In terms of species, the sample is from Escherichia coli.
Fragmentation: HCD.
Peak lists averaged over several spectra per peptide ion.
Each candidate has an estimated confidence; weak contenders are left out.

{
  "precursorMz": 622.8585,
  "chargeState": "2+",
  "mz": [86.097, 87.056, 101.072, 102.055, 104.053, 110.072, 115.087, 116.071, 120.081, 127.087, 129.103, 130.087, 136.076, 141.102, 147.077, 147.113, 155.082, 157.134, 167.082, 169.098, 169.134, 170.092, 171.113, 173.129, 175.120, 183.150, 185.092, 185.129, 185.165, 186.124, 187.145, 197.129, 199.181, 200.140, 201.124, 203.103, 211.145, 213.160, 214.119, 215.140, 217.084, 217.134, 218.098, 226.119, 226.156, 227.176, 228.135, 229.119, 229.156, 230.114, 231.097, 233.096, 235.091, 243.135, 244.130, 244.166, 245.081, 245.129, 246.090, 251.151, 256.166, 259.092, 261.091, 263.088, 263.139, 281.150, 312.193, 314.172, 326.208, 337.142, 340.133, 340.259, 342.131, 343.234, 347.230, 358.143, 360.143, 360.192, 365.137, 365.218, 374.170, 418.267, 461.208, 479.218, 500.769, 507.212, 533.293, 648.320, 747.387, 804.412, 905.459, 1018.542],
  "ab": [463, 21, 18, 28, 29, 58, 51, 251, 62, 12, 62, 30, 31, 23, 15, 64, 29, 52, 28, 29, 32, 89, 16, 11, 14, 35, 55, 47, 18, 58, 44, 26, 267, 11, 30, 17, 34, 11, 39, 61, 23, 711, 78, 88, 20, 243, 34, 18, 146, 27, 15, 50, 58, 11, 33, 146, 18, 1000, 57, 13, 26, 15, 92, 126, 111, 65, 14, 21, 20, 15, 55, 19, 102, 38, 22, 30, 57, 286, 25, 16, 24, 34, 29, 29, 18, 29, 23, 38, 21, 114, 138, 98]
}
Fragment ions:
ion	m/z
y1	147.113
y3	347.230
y4	418.267
y5	533.293
y6	648.320
y7	747.387
y8	804.412
y9	905.459
y10	1018.542
b2	227.176
b3	340.259
y1-H2O	129.103
y1-NH3	130.087
y10-H2O++	500.769
a2	199.181
L/I immonium	86.097
Candidate sequences:
  LLLTGVDDASIK	99%
Mods: none | Molecular formula: C55H97N13O19 | Explained intensity: 24% | Bond coverage: 9 of 11 | Order not fixed by the main ion series: S10-I11